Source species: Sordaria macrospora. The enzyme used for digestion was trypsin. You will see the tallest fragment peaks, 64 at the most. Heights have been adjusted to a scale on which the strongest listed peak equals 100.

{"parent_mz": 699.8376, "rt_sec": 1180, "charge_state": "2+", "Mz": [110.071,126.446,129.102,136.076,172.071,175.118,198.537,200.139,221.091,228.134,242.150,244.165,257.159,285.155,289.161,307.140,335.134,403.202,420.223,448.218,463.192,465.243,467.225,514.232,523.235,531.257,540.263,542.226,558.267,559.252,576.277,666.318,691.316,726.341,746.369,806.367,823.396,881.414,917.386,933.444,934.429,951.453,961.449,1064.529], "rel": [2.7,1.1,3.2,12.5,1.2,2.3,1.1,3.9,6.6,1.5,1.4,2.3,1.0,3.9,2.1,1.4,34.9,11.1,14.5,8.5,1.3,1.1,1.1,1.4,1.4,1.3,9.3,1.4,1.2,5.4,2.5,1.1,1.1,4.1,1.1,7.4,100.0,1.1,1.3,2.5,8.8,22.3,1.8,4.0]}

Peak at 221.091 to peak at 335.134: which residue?
Observed 114.043, residue mass 114.043, matched to asparagine (N).

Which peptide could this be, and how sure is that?
YGNIQPWHNNR (almost certain, 99%)

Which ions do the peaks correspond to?
- imm H, 110.071
- imm Y, 136.076
- internal GN, 172.071
- y1, 175.118
- internal NI-CO, 200.139
- b2, 221.091
- internal NI, 228.134
- internal IQ, 242.150
- internal GNI, 285.155
- y2, 289.161
- a3, 307.140
- b3, 335.134
- y3, 403.202
- a4, 420.223
- b4, 448.218
- y4-NH3, 523.235
- y4, 540.263
- b5-H2O, 558.267
- b5-NH3, 559.252
- b5, 576.277
- prec-NH3 2+, 691.316
- y5, 726.341
- y6-NH3, 806.367
- y6, 823.396
- y7-NH3, 934.429
- y7, 951.453
- y8, 1064.529

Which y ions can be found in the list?
y1, y2, y3, y4, y5, y6, y7 and y8.

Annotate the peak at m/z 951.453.
For m/z 951.453, the assignment is y7: the last 7 residues (QPWHNNR), charge 1+.

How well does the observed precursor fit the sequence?
The computed m/z is 699.8367; the error is therefore +1.3 ppm.

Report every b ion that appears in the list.
b2, b3, b4 and b5.